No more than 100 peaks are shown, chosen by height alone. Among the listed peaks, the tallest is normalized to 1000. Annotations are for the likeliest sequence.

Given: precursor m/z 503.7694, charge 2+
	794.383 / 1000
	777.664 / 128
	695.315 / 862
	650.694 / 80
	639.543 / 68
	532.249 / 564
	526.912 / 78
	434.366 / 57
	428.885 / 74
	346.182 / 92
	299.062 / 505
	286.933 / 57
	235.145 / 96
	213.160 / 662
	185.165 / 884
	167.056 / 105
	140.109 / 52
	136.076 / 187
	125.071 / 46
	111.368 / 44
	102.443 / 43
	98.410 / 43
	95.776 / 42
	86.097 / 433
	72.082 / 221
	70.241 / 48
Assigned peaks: 532.249: y4 | 695.315: y5 | 794.383: y6 | 213.160: b2 | 185.165: a2 | 72.082: Imm-V | 86.097: Imm-L/I | 136.076: Imm-Y
Proposed peptide: LVVYGE(+57.02)NR
ID confidence: very low, 30%
Close rivals: something else (moderate, 70%)
Measured neutral mass: 1005.524 Da

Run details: The biological material was derived from Paramecium tetraurelia. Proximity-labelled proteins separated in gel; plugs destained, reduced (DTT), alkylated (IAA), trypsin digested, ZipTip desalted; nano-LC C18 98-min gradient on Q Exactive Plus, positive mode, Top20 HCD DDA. Digestion was done with trypsin.